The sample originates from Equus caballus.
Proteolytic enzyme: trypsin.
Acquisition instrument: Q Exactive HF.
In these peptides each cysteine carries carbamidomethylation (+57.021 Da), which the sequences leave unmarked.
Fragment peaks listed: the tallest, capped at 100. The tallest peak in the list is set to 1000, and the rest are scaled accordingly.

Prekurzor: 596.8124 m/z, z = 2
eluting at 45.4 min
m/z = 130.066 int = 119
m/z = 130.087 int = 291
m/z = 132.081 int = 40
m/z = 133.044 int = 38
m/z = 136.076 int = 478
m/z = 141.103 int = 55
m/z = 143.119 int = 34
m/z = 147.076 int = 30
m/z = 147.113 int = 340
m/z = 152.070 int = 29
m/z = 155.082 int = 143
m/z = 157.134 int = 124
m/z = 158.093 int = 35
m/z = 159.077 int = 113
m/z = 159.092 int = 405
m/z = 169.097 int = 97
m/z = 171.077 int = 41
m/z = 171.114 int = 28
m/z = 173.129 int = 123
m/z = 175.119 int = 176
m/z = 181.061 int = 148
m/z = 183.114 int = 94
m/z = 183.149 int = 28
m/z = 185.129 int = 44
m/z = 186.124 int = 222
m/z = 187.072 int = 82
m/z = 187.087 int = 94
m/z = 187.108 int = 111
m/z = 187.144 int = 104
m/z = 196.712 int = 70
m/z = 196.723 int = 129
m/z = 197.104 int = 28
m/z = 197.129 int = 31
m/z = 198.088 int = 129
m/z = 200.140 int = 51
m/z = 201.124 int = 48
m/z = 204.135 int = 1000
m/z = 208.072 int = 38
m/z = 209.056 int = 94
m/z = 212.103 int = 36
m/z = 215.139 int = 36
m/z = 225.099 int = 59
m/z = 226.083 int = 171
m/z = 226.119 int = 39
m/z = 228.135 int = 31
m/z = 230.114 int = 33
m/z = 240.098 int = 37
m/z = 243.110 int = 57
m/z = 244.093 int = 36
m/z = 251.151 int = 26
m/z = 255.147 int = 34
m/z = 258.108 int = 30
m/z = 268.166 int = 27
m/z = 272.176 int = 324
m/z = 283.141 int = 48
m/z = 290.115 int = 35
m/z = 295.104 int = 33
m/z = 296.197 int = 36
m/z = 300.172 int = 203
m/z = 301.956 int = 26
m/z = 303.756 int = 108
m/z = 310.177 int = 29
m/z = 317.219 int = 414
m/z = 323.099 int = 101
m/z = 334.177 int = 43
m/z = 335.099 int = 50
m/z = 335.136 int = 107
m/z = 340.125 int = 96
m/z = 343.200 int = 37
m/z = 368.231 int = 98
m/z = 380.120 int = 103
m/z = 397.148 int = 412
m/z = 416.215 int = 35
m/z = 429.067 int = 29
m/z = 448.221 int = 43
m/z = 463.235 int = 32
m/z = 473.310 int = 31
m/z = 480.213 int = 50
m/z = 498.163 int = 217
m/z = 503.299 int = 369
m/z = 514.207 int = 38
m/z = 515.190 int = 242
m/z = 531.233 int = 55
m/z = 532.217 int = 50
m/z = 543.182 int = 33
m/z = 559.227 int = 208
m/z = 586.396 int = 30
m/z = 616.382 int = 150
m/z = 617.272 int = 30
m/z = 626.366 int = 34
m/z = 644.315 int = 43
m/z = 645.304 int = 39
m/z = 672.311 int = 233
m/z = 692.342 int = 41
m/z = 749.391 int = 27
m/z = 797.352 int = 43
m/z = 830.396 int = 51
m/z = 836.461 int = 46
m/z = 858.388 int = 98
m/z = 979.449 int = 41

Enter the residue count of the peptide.
Residue count: 10.

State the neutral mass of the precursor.
Evaluating 2 × (m/z − 1.00728) gives 1191.610 Da.

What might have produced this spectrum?
* QNNGYIWIGK [near certain]

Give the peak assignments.
130.087 = y1-NH3, 136.076 = imm. Y, 143.119 = internal-IG-CO, 147.113 = y1, 159.092 = imm. W, 171.114 = internal-IG, 186.124 = y2-H2O, 187.108 = y2-NH3, 204.135 = y2, 225.099 = b2-H2O, 226.083 = b2-NH3, 243.110 = b2, 272.176 = internal-IW-CO, 300.172 = internal-IW, 317.219 = y3, 334.177 = internal-GYI, 335.136 = internal-NGY, 340.125 = b3-NH3, 397.148 = b4-NH3, 448.221 = internal-NGYI, 463.235 = internal-YIW, 503.299 = y4, 559.227 = b5-H2O, 616.382 = y5, 672.311 = b6-H2O, 836.461 = y7, 858.388 = b7-H2O

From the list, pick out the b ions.
b2.